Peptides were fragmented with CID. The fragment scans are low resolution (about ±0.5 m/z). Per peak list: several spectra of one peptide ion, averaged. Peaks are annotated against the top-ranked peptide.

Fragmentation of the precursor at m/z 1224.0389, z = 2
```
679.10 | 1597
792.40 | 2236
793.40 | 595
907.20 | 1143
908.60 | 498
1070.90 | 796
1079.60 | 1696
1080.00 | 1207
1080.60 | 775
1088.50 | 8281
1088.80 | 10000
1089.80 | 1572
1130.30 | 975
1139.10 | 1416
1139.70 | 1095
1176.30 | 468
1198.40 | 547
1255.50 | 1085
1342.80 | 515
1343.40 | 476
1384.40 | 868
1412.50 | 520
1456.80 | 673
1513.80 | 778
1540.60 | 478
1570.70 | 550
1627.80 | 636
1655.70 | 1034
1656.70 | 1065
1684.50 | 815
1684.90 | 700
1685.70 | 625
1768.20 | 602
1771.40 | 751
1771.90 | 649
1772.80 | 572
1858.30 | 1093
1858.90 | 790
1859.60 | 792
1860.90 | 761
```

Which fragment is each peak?
679.10 -> y_7 | 792.40 -> y_8 | 907.20 -> y_9 | 1198.40 -> y_11 | 1255.50 -> y_12 | 1456.80 -> y_15 | 1513.80 -> y_16 | 1570.70 -> y_17 | 1684.50 -> y_19 | 1771.90 -> y_20 | 1858.90 -> y_21 | 1088.80 -> y_24++ | 1139.10 -> y_25++ | 1412.50 -> b_17 | 1540.60 -> b_18 | 1655.70 -> b_19 | 1079.60 -> y_24-H2O++ | 793.40 -> y_8 iso1 | 1656.70 -> b_19 iso1 | 1772.80 -> y_20 iso1

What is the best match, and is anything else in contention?
IGTPGYSSGGGGGGSGYQDLGTSDSGR, probability 99%

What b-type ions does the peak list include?
b17, b18 and b19.